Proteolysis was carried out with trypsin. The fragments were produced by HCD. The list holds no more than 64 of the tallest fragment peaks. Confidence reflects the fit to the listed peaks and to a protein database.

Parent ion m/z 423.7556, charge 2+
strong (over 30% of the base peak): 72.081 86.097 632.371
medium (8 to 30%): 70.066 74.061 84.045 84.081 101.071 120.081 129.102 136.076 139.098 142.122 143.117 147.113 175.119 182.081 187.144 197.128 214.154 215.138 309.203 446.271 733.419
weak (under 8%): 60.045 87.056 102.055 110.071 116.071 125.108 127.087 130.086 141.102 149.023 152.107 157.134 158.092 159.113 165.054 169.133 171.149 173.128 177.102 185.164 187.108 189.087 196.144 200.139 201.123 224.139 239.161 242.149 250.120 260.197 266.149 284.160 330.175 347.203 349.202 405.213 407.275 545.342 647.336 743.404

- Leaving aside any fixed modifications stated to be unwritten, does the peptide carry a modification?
  No, none.

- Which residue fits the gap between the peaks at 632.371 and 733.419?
  A difference of 101.048 is observed; it matches threonine (T), residue mass 101.048.

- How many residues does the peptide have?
  Residues: 8.

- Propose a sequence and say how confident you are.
  LTSVVTAR (confidence 99%)

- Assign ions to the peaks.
  immonium S 60.05, immonium V 72.08, immonium T 74.06, immonium L/I 86.10, y1-NH3 158.09, int(SV-CO) 159.11, int(VT-CO) 173.13, y1 175.12, int(SV) 187.11, a2 187.14, int(TS) 189.09, b2-H2O 197.13, int(VT) 201.12, b2 215.14, b3-H2O 284.16, y3-NH3 330.18, y3 347.20, y4 446.27, y5 545.34, y6 632.37, y7 733.42

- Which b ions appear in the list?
  b2.